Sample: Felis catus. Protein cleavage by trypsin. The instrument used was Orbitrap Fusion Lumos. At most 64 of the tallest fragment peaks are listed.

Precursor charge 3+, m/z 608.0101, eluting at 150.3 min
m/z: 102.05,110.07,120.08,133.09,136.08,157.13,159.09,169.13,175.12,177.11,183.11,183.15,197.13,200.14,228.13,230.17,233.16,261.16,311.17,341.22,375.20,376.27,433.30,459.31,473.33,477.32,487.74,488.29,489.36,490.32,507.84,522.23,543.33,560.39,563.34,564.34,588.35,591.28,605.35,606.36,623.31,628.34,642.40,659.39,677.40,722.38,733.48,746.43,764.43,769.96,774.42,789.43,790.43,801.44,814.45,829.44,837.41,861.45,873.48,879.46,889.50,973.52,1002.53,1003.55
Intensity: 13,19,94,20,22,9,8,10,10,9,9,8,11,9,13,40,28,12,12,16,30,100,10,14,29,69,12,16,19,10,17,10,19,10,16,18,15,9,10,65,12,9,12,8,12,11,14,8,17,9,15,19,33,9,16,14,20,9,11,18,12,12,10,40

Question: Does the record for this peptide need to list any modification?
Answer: Yes, modified as follows: a TMT 6/10/11-plex tag on K15.

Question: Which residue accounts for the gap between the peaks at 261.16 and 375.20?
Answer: Gap: 114.04 | Match: asparagine (N) | Residue mass: 114.04

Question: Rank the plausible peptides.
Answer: FINLLASALDSAETK(+229.16)
Estimated confidence: very high

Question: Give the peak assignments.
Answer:
376.27  y1
477.32  y2
606.36  y3
677.40  y4
764.43  y5
879.46  y6
261.16  b2
375.20  b3
488.29  b4
459.31  y2-H2O
588.35  y3-H2O
659.39  y4-H2O
746.43  y5-H2O
861.45  y6-H2O
233.16  a2
200.14  int(IN-CO)
228.13  int(IN)
341.22  int(INL)
102.05  E immonium
120.08  F immonium
230.17  tag ion

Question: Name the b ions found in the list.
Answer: b2, b3 and b4.

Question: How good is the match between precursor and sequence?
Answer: m/z calculated: 608.0102. Resulting error: -0.1 ppm.

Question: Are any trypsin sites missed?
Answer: No, none.